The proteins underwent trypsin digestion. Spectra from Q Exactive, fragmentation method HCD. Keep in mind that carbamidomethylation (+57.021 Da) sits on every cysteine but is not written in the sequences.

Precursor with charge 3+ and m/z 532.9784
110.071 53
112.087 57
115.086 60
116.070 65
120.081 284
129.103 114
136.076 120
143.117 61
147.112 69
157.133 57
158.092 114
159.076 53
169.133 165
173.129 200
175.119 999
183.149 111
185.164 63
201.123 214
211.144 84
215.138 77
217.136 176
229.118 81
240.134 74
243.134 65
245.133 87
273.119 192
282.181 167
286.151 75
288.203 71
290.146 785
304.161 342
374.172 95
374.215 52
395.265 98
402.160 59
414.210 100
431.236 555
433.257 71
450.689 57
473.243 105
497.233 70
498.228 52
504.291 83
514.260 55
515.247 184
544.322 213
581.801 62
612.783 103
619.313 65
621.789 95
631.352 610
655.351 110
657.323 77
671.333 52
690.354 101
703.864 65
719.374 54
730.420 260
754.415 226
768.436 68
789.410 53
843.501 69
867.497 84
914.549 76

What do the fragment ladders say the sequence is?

Precursor (3+) at m/z 532.9784: neutral mass 1595.913 Da.

y series from the C-terminal end, starting value H2O + H+ (19.018):
y1 175.119: +156.101 = R
y3 374.215: +199.096 = a gap, perhaps A + Q
y4 431.236: +57.021 = G
y5 544.322: +113.086 = L/I
y6 631.352: +87.030 = S
y7 730.420: +99.068 = V
y8 843.501: +113.081 = L/I
y9 914.549: +71.048 = A
Last y ion to whole peptide (MH+): 682.37 = an open gap

b ladder (N-terminus first), start = proton (1.007):
b2 245.133: +244.126 = a gap, perhaps F + P, or L/I + M
b3 374.172: +129.039 = E
b4 473.243: +99.071 = V
b? 754.415: +281.172 = an open gap
b? 867.497: +113.082 = L/I

Joining the ladders at b 473.243 and y 914.549: 210.14 = a gap, perhaps L/I + P

What the steps support is (244.126 Da)EV(210.14 Da)ALVSLG(199.096 Da)R; they leave the rest open. Mass does not tell L from I, so L stands for either.

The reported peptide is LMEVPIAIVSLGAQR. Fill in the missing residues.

The gap of 244.126 is LM, calculated 244.125.
The gap of 210.14 is PI, calculated 210.137.
The gap of 199.096 is AQ, calculated 199.096.
Peptide mass: 1595.907 Da (calculated).

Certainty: 0.99
Explained peaks: 112.087 = immonium R-NH3 | 158.092 = y1-NH3 | 173.129 = internal-SL-CO | 175.119 = y1 | 183.149 = internal-PI-CO | 201.123 = internal-SL | 211.144 = internal-PI | 217.136 = a2 | 229.118 = internal-EV | 245.133 = b2 | 282.181 = internal-PIA | 286.151 = y2-NH3 | 374.172 = b3 | 374.215 = y3 | 395.265 = internal-PIAI | 414.210 = y4-NH3 | 431.236 = y4 | 473.243 = b4 | 544.322 = y5 | 631.352 = y6 | 730.420 = y7 | 754.415 = b7 | 843.501 = y8 | 867.497 = b8 | 914.549 = y9